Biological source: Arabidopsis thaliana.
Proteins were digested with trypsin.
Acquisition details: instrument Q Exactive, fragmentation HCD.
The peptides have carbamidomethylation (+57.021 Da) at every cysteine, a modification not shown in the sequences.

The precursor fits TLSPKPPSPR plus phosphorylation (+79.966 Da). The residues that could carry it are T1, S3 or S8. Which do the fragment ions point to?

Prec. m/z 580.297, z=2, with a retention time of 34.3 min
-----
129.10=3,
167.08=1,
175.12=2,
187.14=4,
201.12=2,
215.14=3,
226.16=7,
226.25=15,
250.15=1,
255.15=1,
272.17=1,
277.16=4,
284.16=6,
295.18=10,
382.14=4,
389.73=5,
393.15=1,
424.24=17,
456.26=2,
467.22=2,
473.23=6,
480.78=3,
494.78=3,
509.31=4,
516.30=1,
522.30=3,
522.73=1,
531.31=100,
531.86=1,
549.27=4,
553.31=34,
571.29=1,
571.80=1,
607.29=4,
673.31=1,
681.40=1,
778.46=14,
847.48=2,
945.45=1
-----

b2 at 215.14, y8(2+) at 473.23 and y8 at 945.45: consistent with S3, not with T1. A modification at S3 accounts for y7(2+) at 389.73, y5 at 553.31 and y7 at 778.46, whereas one at S8 does not. site: S3 | peptide: TLS[+79.9663]PKPPSPR.

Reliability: 99%
Annotated peaks: 531.31 -> precursor-H3PO4(2+), 553.31 -> y5, 424.24 -> y8-H3PO4(2+), 778.46 -> y7, 226.16 -> internal PK, 284.16 -> b3-H3PO4, 473.23 -> y8(2+), 389.73 -> y7(2+), 277.16 -> y5(2+), 509.31 -> b5-H3PO4, 607.29 -> b5, 187.14 -> a2, 382.14 -> b3, 480.78 -> y9-H3PO4(2+), 215.14 -> b2, 847.48 -> y8-H3PO4, 456.26 -> y4, 175.12 -> y1, 272.17 -> y2, 571.80 -> precursor-H2O(2+)+i, 571.29 -> precursor-H2O(2+), 255.15 -> y2-NH3, 393.15 -> internal S[+79.9663]PK, 945.45 -> y8, 681.40 -> y6